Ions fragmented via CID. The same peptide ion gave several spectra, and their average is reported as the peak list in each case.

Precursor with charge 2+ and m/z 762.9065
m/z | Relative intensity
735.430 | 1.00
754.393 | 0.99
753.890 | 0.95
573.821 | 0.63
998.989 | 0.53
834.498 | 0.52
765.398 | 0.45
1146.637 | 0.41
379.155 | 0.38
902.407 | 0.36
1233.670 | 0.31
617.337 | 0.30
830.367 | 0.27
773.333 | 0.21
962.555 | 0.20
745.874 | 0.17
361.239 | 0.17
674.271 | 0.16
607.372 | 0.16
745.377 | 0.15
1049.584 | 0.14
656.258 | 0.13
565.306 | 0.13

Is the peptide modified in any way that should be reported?
No, none to report.

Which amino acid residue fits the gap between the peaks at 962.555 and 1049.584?
The match is serine (S): gap 87.029, residue mass 87.032.

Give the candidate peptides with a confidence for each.
QYSPSQVGAFVLTK (firm, 99%)

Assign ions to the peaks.
y3 +LTK 361.239
y5 +FV 607.372
y7 +GA 735.430
y8 +V 834.498
y9 +Q 962.555
y10 +S 1049.584
y11 +P 1146.637
y11++ 573.821
y12 +S 1233.670
y12++ 617.337
b3 +QYS 379.155
y11-NH3++ 565.306
b6-NH3 674.271
b7-NH3 773.333
precursor-H2O++ 753.890
precursor-H2O++ M+1 754.393

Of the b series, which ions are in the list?
b3.